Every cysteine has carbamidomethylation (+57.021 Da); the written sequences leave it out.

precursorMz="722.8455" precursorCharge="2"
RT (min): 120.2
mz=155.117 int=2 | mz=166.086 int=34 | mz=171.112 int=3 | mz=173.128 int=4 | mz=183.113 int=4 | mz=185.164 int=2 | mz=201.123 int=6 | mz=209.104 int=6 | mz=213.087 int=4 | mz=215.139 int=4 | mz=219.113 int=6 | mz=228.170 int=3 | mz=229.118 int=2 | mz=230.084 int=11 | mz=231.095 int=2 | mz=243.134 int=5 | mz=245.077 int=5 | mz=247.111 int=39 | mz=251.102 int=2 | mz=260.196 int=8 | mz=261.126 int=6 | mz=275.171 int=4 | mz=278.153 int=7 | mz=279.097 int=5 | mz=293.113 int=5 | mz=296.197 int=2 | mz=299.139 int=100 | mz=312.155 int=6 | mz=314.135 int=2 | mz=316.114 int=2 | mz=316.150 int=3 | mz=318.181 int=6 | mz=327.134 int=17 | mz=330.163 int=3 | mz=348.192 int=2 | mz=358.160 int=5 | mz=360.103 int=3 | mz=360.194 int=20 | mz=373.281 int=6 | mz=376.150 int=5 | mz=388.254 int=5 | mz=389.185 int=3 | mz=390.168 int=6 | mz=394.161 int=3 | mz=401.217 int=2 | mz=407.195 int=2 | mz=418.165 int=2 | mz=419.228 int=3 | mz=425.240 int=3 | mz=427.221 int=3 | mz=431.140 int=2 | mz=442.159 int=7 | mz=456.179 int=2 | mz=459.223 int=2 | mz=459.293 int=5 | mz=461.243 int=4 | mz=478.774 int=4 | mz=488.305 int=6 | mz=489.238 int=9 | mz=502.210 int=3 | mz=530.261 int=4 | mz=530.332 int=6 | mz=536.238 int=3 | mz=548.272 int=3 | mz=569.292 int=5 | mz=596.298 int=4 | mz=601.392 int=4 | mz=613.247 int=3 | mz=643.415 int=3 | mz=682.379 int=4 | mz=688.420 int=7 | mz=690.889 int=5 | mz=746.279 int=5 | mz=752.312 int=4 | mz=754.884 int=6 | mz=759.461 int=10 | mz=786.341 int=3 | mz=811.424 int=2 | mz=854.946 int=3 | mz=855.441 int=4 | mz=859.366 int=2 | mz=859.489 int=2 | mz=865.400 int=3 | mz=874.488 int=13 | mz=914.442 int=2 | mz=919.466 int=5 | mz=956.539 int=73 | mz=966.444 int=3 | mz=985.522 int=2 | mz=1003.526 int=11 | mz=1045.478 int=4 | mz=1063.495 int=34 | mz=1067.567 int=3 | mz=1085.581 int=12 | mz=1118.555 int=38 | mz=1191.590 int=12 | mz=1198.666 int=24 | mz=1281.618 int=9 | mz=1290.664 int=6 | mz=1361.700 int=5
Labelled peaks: {"y_2 +LK": 260.196, "y_3 +I": 373.281, "y_4 +D": 488.305, "y_5 +L": 601.392, "y_6 +S": 688.420, "y_7 +A": 759.461, "y_8 +D": 874.488, "y_9 +E": 1003.526, "y_10 +D": 1118.555, "y_11 +Y": 1281.618, "b_2 +YY": 327.134, "b_3 +D": 442.159, "y_9-H2O": 985.522, "a_2": 299.139, "int(EDA)": 316.114, "int(SLD)": 316.150, "int(DED)": 360.103, "int(DEDA)": 431.140}
Peptide matches:
1. YYDEDASLDILK (prob. 0.99)
Elemental formula: C65H97N13O24 | Mass error: -0.3 ppm | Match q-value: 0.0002 | From protein: Ketol-acid reductoisomerase (NADP(+)) (ilvC, O67289) | Precursor neutral mass: 1443.676 Da | Termini: one end was not made by the enzyme | Residues the ladder does not order: L11-K12

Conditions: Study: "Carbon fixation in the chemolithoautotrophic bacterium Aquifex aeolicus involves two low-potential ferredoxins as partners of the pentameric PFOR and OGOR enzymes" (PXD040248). Species sampled: Aquifex aeolicus. Recorded for this sample: strain: VF5; material: cells; medium: SME mineral medium with thiosulfate under H2/CO2; time: late exponential phase; extract: total protein extract (5% SDS), S-Trap digestion. Digestion enzyme: trypsin. The spectra come from Q Exactive, and fragmentation was by HCD.